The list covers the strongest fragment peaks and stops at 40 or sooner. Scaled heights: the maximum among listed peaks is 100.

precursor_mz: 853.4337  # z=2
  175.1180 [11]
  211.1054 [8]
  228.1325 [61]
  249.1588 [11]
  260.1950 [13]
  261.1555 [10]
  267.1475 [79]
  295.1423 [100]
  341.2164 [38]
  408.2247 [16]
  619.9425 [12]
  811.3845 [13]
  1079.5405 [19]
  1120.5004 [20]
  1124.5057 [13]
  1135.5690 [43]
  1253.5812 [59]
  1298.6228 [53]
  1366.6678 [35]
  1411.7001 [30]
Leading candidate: FFLYADNLNPTQLK with a sodium ion in place of a proton (+21.982 Da); the site is not settled - 0.40
Matched peaks: 228.1325 -> NL internal, 260.1950 -> y2, 261.1555 -> FL internal, 267.1475 -> a2, 295.1423 -> b2, 408.2247 -> b3, 1120.5004 -> b9, 1135.5690 -> y10, 1298.6228 -> y11, 1411.7001 -> y12

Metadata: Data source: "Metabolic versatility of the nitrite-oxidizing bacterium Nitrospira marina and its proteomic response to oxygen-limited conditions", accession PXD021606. Organism of origin: Nitrospira marina Nb-295. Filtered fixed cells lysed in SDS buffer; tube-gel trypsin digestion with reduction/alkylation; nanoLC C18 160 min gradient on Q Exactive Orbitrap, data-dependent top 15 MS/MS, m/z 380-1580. Sample details: strain: Nb-295; material: cells. The sample was digested using trypsin. Data were collected on Q Exactive.